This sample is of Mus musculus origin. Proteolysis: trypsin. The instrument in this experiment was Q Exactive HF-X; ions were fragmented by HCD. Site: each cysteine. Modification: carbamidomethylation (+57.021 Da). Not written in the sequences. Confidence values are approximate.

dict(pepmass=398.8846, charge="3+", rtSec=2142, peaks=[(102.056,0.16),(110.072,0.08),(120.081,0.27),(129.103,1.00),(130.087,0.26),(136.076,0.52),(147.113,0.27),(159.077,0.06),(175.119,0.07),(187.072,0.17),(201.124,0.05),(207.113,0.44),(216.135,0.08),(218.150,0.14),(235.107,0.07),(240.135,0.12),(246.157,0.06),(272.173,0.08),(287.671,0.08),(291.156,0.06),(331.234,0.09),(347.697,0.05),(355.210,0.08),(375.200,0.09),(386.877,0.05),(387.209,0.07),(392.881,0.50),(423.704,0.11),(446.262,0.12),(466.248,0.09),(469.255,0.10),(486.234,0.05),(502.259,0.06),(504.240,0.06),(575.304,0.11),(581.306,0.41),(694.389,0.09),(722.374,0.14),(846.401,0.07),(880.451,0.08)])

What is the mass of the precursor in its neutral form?
1193.632 Da. Working: subtract the proton mass 1.00728 from the m/z, then multiply by 3.

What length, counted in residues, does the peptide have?
Residues: 10.

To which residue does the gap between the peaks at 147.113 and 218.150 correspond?
With a residue mass of 71.037, alanine (A) matches the gap of 71.037.

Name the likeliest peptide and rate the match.
EKSKFEDLAK
P(correct): 99%

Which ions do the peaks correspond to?
147.113 y1
218.150 y2
331.234 y3
446.262 y4
575.304 y5
722.374 y6
469.255 y8²⁺
375.200 b6²⁺
129.103 y1-H2O
130.087 y1-NH3
201.124 y2-NH3
240.135 b2-H2O
846.401 b7-H2O
423.704 b7-H2O²⁺
102.056 a1
392.881 p-H2O³⁺
216.135 int KS
120.081 Imm-F

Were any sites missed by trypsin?
2 (after K2 and K4).

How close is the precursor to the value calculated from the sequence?
Referenced to the computed m/z of 398.8837, the error is +2.3 ppm.